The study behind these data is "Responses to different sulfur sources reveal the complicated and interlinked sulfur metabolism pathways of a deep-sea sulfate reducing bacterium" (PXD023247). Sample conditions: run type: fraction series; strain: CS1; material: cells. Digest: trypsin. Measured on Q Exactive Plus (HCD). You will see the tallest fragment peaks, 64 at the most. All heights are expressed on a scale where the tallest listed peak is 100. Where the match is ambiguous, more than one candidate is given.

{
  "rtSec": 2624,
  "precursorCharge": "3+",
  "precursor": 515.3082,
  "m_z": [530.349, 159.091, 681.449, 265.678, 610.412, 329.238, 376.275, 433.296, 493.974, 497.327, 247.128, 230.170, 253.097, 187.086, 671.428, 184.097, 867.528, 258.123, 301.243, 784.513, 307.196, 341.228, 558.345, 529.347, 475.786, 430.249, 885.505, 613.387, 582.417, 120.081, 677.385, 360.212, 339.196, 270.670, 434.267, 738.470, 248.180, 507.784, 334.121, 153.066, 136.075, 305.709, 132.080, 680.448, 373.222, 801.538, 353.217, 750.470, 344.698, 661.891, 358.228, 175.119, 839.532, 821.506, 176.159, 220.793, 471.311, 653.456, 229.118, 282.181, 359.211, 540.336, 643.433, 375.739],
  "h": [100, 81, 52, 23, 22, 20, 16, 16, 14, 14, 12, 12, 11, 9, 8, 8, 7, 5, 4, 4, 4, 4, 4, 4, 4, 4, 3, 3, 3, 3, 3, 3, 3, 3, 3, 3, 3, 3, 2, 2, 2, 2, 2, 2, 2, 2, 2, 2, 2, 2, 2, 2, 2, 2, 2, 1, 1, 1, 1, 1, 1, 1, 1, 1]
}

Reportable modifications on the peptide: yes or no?
Yes (a TMT 6/10/11-plex tag on the N-terminus, oxidation on M7 and a TMT 6/10/11-plex tag on K10).

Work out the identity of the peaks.
y(3)	530.349
imm(W)	159.091
b(5)	681.449
y(3) 2+	265.678
b(4)	610.412
b(1)	329.238
y(1)	376.275
y(2)	433.296
parent-CH4SO 3+	493.974
b(3)	497.327
whole tag	230.170
b(6)	867.528
int. AW	258.123
a(1)	301.243
y(4)-CH4SO 2+	307.196
y(4)-CH4SO	613.387
a(4)	582.417
y(4)	677.385
y(4) 2+	339.196
int. WM[Oxidation]	334.121
int. PAIA	353.217
a(6)	839.532
a(5)	653.456
int. PAI	282.181

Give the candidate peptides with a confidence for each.
[TMT6plex]-VPAIAWM[Oxidation]PGK[TMT6plex] - high

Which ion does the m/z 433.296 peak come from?
Peak m/z 433.296 -> y(2): the last 2 residues (GK), charge 1+.

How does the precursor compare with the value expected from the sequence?
Calculated m/z 515.3072 implies an error of +1.9 ppm.

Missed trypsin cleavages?
No.

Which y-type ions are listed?
y1, y2, y3 and y4.